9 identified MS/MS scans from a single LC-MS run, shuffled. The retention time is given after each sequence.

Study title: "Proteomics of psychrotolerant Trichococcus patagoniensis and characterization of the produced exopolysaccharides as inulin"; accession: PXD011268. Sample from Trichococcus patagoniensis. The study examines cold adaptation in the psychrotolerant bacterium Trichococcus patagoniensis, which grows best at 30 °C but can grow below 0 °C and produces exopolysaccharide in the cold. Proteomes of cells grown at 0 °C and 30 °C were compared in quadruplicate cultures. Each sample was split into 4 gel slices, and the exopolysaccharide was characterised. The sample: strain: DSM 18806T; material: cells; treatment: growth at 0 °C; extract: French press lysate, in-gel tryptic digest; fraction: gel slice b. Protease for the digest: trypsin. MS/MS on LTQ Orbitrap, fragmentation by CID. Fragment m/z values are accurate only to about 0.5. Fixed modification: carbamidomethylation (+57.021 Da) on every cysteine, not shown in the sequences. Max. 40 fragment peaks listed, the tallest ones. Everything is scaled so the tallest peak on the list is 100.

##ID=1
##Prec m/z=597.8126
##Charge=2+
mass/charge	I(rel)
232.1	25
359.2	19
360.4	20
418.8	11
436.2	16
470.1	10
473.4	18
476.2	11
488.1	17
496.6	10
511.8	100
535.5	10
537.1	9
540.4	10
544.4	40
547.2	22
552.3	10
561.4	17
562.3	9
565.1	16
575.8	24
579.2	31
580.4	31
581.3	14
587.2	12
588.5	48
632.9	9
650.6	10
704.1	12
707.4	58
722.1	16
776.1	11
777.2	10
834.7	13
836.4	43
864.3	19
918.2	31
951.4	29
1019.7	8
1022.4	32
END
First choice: TAADEYAIKGR 0.99
Ion assignments:
y(2) +GR	232.1
y(4) +IK	473.4
y(5) +A	544.4
y(6) +Y	707.4
y(7) +E	836.4
y(7)^2	418.8
y(8) +D	951.4
y(8)^2	476.2
y(9) +A	1022.4
y(9)^2	511.8
y(10)^2 +A	547.2
b(4)	359.2
b(5) +E	488.1
b(7) +YA	722.1
b(5)-H2O	470.1
b(7)-H2O	704.1
precursor-H2O^2	588.5
RT (min): 14.1

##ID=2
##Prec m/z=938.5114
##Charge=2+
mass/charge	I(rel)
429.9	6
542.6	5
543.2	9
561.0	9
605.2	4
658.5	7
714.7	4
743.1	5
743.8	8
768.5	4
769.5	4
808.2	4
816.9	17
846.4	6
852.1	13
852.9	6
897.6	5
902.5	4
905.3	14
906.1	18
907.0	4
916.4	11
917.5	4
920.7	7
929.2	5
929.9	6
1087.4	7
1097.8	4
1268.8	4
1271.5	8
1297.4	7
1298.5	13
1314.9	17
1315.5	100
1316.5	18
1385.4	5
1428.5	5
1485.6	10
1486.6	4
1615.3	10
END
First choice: TAAFGLPMLQKINTENK 0.99
Ion assignments:
y(5)	605.2
y(7) +KI	846.4
y(9) +LQ	1087.4
y(11) +PM	1315.5
y(12) +L	1428.5
y(12)^2	714.7
y(13) +G	1485.6
y(14)^2 +F	816.9
y(15)^2 +A	852.1
b(6)	561.0
b(12)	1271.5
b(13) +N	1385.4
y(11)-H2O	1297.4
y(11)-NH3	1298.5
b(5)-H2O	429.9
b(6)-H2O	543.2
y(11) isotope	1316.5
RT (min): 40.1

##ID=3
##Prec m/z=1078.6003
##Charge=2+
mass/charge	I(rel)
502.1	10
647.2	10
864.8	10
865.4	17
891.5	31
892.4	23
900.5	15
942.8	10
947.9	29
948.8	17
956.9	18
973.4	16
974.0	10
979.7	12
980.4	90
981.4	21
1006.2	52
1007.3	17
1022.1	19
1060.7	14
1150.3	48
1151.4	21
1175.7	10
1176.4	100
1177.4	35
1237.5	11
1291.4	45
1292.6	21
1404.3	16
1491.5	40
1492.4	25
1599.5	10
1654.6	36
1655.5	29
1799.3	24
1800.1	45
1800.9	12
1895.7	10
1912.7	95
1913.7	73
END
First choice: IPYKYSLDGISNTFSIIPK 0.99
Ion assignments:
y(9)	1006.2
y(11) +GI	1176.4
y(12) +D	1291.4
y(13) +L	1404.3
y(14) +S	1491.5
y(15) +Y	1654.6
y(17)^2 +YK	973.4
y(18)^2 +P	1022.1
b(4)	502.1
b(7) +YSL	865.4
b(8) +D	980.4
b(10) +GI	1150.3
b(11) +S	1237.5
b(14) +NTF	1599.5
b(16)^2 +SI	900.5
b(17) +I	1912.7
b(17)^2	956.9
b(5)-H2O	647.2
b(17)-NH3	1895.7
y(16)^2 or b(16)-H2O^2	891.5
b(8) isotope	981.4
y(9) isotope	1007.3
b(10) isotope	1151.4
y(11) isotope	1177.4
y(14) isotope	1492.4
y(15) isotope	1655.5
b(17) isotope	1913.7
RT (min): 44.6

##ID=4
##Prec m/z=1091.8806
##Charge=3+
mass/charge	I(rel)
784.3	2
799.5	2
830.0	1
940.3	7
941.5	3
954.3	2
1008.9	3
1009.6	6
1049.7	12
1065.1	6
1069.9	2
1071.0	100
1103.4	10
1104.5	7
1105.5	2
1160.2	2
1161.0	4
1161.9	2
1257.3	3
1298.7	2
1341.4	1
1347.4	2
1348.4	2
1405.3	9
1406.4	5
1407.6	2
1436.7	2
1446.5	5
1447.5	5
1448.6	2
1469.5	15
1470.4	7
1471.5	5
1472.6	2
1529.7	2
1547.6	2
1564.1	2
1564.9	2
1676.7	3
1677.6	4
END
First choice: RGLALSWGVYPFVTEKPDSTDEM(ox)M(ox)ELAAK 0.99
Ion assignments:
y(8)	954.3
y(11) +STD	1257.3
y(13) +PD	1469.5
y(14)^2 +K	799.5
b(9)	940.3
b(10) +Y	1103.4
b(12) +PF	1347.4
b(13) +V	1446.5
b(14) +T	1547.6
b(15) +E	1676.7
b(18)^2 +KPD	1008.9
b(25)^2	1436.7
b(10) isotope	1104.5
b(12) isotope	1348.4
b(13) isotope	1447.5
y(13) isotope	1470.4
b(15) isotope	1677.6
RT (min): 43.8

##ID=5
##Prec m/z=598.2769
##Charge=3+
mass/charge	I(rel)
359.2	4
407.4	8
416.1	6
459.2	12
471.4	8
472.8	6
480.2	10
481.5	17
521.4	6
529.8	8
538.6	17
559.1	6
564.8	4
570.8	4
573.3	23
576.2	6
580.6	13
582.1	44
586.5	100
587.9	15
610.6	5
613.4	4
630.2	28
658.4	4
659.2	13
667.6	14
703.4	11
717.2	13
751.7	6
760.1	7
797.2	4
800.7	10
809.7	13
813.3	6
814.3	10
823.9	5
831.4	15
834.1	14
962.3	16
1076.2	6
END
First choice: KAEMQDMQNSGNGQVR 0.99
Ion assignments:
y(4)	459.2
y(6) +GN	630.2
y(7) +S	717.2
y(7)^2	359.2
y(8) +N	831.4
y(8)^2	416.1
y(9)^2 +Q	480.2
y(14)^2	797.2
b(5)	587.9
b(6) +D	703.4
b(7) +M	834.1
b(8) +Q	962.3
b(8)^2	481.5
b(9) +N	1076.2
b(9)^2	538.6
b(10)^2 +S	582.1
b(11)^2 +G	610.6
b(14)^2 +NGQ	760.1
b(15)^2 +V	809.7
y(8)-H2O	813.3
y(8)-NH3	814.3
y(12)-H2O^2	658.4
y(15)-H2O^2	823.9
b(8)-H2O^2	472.8
b(9)-H2O^2	529.8
y(5) or b(10)-H2O^2	573.3
b(12)^2 or y(12)^2	667.6
RT (min): 11.9

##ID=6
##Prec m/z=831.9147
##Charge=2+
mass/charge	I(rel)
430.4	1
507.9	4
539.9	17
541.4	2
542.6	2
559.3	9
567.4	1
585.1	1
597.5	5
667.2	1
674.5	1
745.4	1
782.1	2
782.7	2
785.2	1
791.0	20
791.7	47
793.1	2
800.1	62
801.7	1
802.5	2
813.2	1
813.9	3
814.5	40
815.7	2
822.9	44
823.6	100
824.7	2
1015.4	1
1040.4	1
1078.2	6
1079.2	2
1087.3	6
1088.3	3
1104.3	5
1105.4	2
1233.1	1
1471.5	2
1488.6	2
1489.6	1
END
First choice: QIVEDM(ox)EKDEVRR 0.99
Ion assignments:
y(4)	559.3
y(6) +KD	802.5
y(8) +M(ox)E	1078.2
y(8)^2	539.9
y(9)^2 +D	597.5
b(9)	1104.3
b(12) +EVR	1488.6
b(9)-NH3	1087.3
precursor-H2O^2	822.9
precursor-NH3^2	823.6
y(8) isotope	1079.2
b(9)-NH3 isotope	1088.3
b(9) isotope	1105.4
b(12) isotope	1489.6
RT (min): 11.7

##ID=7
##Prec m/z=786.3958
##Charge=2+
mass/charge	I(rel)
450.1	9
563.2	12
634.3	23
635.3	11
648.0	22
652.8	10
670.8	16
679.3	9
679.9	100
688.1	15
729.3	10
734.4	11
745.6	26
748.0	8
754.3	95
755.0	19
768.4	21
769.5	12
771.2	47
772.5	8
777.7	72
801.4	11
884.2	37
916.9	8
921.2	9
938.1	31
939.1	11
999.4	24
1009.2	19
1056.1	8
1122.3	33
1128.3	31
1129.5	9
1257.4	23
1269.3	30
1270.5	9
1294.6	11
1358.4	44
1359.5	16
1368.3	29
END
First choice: NVTEEDIHALM(ox)VGK 0.99
Ion assignments:
y(4)	450.1
y(5) +L	563.2
y(7) +HA	771.2
y(8) +I	884.2
y(9) +D	999.4
y(10) +E	1128.3
y(11) +E	1257.4
y(12) +T	1358.4
y(12)^2	679.9
y(13)^2 +V	729.3
b(6)	688.1
b(8) +IH	938.1
b(9) +A	1009.2
b(10) +L	1122.3
b(11) +M(ox)	1269.3
b(12) +V	1368.3
y(12)-H2O^2	670.8
b(8)-NH3	921.2
b(8) isotope	939.1
b(11) isotope	1270.5
y(12) isotope	1359.5
RT (min): 26.3

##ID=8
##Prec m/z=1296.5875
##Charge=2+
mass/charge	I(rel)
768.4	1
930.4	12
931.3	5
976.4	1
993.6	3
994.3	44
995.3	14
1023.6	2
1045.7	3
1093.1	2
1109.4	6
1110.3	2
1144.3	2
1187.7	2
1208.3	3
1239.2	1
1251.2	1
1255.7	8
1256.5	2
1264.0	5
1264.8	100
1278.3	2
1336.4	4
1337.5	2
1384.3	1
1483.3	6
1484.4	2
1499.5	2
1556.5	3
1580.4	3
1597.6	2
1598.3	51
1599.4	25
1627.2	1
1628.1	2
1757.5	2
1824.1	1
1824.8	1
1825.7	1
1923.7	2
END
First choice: MSEQACEEAGYKVDPEVSM(ox)IFR 0.99
Ion assignments:
y(8)	994.3
y(9) +D	1109.4
y(10) +V	1208.3
y(11) +K	1336.4
y(13) +GY	1556.5
b(13)	1483.3
b(14) +D	1598.3
b(17) +PEV	1923.7
b(14)-H2O	1580.4
y(8) isotope	995.3
y(9) isotope	1110.3
y(11) isotope	1337.5
b(13) isotope	1484.4
b(14) isotope	1599.4
RT (min): 35.0

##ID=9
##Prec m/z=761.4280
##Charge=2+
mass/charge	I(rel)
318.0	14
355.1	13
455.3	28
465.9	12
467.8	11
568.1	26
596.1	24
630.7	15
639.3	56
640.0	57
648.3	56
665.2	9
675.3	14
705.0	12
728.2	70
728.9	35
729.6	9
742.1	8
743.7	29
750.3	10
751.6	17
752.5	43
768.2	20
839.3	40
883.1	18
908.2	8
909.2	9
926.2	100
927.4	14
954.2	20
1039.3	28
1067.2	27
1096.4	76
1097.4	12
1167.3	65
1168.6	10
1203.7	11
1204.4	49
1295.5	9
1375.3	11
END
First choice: LLQAGLSAEAIHGNK 0.99
Ion assignments:
y(3) +GNK	318.0
y(6) +AIH	639.3
y(7) +E	768.2
y(8) +A	839.3
y(9) +S	926.2
y(10) +L	1039.3
y(11) +G	1096.4
y(12) +A	1167.3
y(13) +Q	1295.5
y(13)^2	648.3
y(14)^2 +L	705.0
b(3) +LLQ	355.1
b(6) +AGL	596.1
b(9) +SAE	883.1
b(10) +A	954.2
b(11) +I	1067.2
b(12) +H	1204.4
b(14) +GN	1375.3
y(9)-H2O	908.2
y(9)-NH3	909.2
b(5)-NH3	465.9
b(7)-H2O	665.2
y(5) or a(6)	568.1
precursor-H2O^2	752.5
y(11) isotope	1097.4
RT (min): 23.0